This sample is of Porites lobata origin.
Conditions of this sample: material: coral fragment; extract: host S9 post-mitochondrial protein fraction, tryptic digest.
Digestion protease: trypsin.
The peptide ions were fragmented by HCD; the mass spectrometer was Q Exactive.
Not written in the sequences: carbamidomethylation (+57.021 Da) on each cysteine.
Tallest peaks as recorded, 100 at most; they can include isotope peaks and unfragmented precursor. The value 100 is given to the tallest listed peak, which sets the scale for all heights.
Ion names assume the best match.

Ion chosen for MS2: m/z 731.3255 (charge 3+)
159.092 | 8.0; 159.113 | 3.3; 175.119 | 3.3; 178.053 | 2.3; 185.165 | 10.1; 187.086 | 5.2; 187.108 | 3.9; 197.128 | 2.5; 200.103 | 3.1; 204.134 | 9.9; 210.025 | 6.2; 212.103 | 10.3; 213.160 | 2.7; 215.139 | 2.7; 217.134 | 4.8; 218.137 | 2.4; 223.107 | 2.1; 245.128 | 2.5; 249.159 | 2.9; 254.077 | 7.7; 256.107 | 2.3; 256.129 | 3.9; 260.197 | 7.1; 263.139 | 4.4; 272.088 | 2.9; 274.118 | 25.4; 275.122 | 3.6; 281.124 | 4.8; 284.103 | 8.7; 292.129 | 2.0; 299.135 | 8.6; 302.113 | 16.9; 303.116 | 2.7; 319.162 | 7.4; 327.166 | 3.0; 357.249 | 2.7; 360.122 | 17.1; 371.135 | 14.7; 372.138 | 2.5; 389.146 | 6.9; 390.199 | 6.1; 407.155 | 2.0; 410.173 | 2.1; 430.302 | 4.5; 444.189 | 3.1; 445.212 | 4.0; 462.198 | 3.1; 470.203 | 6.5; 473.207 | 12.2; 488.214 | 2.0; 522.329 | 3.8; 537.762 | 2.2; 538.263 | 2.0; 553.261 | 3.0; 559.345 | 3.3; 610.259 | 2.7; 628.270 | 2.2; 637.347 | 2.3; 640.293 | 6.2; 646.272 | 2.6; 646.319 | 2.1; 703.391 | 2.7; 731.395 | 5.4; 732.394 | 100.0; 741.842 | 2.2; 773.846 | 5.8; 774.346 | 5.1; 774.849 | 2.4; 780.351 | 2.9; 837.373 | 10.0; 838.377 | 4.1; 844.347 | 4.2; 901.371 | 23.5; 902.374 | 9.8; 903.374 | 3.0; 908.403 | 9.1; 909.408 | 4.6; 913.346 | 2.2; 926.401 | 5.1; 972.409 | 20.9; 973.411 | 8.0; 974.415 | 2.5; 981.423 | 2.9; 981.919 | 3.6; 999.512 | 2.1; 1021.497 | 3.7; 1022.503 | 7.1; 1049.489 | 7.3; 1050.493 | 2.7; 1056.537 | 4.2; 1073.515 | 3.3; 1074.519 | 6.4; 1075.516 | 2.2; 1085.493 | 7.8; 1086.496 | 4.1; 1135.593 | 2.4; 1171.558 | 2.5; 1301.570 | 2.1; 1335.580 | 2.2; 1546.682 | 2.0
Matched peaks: y2 +GK (204.134), y3 +D (319.162), y4 +A (390.199), y5 +Y (553.261), y6 +S (640.293), y8 +GM[+15.9949] (844.347), y9 +G (901.371), y10 +A (972.409), y11 +L (1085.493), y13 +SY (1335.580), y15 +PN (1546.682), y15++ (773.846), b2 +DW (302.113), b3 +S (389.146), b4 +V (488.214), y2-NH3 (187.108), y4-NH3++ (187.086), y8-CH4SO (780.351), y9-CH4SO (837.373), y11-CH4SO (1021.497), y15-CH4SO++ (741.842), b2-H2O (284.103), b3-H2O (371.135), b4-H2O (470.203), b6-H2O (628.270), b9-H2O (926.401), a2 (274.118), internal PN (212.103), internal SAP (256.129), internal PNS-H2O (281.124), internal PNS (299.135), internal YADG (407.155), internal PNSY (462.198), internal PNSYLA (646.319), imm W (159.092), a2 isotope (275.122), b2 isotope (303.116), b3-H2O isotope (372.138), y15++ isotope (774.346), y15++ 2nd isotope (774.849), y9-CH4SO isotope (838.377), y9 isotope (902.374), y9 2nd isotope (903.374), y10 isotope (973.411), y10 2nd isotope (974.415), y11 isotope (1086.496)
Candidate sequences:
1. DWSVSAPNSYLAGGM[+15.9949]SYADGK (confidence 99%)
Modifications: oxidation on M15
Chemical formula: C95H138N24O34S
Theoretical neutral mass: 2190.9528 Da
Mass error: +0.9 ppm
Protein match: THD domain-containing protein (PLOB_00044059, A0ABN8SIK4)
Protein positions: 58-78
Taxon: Porites lobata
Neutral mass: 2190.955 Da